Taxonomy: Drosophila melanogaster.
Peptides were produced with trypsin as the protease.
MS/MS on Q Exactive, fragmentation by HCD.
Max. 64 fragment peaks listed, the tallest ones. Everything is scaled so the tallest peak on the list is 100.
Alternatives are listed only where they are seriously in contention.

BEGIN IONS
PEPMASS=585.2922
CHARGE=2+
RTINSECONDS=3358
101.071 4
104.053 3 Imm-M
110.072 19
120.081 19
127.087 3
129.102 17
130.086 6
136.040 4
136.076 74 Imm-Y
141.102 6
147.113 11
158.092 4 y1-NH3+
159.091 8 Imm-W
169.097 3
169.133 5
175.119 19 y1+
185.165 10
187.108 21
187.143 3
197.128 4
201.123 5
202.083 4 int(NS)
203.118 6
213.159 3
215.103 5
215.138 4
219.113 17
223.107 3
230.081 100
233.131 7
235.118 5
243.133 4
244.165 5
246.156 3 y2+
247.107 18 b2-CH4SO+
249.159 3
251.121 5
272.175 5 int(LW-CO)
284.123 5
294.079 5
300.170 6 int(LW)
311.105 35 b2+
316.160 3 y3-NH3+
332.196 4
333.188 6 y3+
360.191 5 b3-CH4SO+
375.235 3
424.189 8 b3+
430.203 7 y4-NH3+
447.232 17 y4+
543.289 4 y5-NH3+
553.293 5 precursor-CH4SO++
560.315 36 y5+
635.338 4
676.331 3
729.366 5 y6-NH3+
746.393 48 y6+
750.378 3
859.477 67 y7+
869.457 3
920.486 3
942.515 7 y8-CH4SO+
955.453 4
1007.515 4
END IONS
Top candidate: YM[Oxidation]LWLNSAR
Confidence in the match: confident
Chemical formula: C53H80N14O14S | Calculated monoisotopic mass: 1168.5699 Da | Matched intensity: 53% | Bond coverage: 7 of 8 | Species: Drosophila melanogaster | Measured neutral mass: 1168.570 Da | Stretches of unproven order: Y1-M2